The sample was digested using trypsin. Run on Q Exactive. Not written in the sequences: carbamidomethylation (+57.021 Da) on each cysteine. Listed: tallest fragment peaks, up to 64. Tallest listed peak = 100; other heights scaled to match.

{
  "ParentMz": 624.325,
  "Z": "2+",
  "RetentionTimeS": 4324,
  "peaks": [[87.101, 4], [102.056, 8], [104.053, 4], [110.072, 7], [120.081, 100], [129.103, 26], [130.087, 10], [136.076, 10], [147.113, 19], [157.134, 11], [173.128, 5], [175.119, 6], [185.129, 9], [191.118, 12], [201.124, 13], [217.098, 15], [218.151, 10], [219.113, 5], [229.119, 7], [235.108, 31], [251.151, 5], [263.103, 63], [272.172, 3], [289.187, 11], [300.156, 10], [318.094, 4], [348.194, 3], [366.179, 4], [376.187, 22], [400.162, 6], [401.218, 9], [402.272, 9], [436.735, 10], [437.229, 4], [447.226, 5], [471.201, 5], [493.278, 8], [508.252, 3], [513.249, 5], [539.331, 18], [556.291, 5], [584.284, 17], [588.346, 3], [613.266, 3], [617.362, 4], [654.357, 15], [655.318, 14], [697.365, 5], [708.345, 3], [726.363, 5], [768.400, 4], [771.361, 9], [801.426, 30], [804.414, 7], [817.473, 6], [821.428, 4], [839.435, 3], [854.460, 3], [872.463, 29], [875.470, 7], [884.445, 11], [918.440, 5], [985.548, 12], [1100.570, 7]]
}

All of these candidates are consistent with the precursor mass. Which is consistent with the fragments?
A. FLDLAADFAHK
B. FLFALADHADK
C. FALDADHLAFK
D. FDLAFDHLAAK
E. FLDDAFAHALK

It is D, FDLAFDHLAAK.

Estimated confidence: 99%
Ions assigned: 110.072 = imm H | 120.081 = imm F | 129.103 = y1-H2O | 130.087 = y1-NH3 | 147.113 = y1 | 157.134 = int LA-CO | 185.129 = int LA | 191.118 = int AF-CO | 201.124 = y2-NH3 | 218.151 = y2 | 219.113 = int AF | 229.119 = int DL | 235.108 = a2 | 251.151 = int HL | 263.103 = b2 | 289.187 = y3 | 300.156 = int DLA | 348.194 = a3 | 366.179 = int DHL | 376.187 = b3 | 400.162 = int FDH | 401.218 = y7++ | 402.272 = y4 | 436.735 = y8++ | 447.226 = b4 | 471.201 = int AFDH | 493.278 = y9++ | 513.249 = int FDHL | 539.331 = y5 | 654.357 = y6 | 801.426 = y7 | 854.460 = y8-H2O | 872.463 = y8 | 985.548 = y9 | 1100.570 = y10